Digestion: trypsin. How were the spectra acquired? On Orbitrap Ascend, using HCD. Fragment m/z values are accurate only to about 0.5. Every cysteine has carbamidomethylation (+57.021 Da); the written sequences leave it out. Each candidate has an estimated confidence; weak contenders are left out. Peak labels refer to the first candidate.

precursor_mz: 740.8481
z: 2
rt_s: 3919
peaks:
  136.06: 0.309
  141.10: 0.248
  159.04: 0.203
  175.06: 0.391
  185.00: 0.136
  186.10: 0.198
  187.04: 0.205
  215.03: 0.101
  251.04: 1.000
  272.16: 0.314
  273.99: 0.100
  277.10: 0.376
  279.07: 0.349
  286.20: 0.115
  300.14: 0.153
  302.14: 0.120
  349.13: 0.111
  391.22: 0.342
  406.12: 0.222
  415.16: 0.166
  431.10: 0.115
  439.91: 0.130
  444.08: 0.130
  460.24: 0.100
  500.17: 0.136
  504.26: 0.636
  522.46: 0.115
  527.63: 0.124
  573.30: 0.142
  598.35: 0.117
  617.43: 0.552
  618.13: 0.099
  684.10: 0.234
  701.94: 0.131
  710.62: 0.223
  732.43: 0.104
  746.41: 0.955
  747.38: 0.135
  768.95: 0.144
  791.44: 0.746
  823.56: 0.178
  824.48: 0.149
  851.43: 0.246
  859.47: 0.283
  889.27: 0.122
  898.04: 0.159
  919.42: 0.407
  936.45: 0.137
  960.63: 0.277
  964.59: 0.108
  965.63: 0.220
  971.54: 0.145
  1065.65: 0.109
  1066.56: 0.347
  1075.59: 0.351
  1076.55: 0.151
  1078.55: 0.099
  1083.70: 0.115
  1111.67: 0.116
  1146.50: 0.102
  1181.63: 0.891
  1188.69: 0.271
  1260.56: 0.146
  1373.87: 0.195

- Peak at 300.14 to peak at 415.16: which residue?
  Gap: 115.02 | Match: aspartate (D) | Residue mass: 115.03

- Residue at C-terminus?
  R, arginine.

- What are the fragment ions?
  159.04 -> imm(W), 185.00 -> y1, 272.16 -> a2, 300.14 -> b2, 415.16 -> b3, 460.24 -> y7^2, 791.44 -> y6, 919.42 -> y7, 1066.56 -> y8, 1181.63 -> y9

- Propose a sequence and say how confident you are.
  LWDFQGFECIR(+10)
Confidence in the match: 99%

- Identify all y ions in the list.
  y1, y6, y7, y8 and y9.

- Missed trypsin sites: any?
  None were missed.

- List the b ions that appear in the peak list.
  b2 and b3.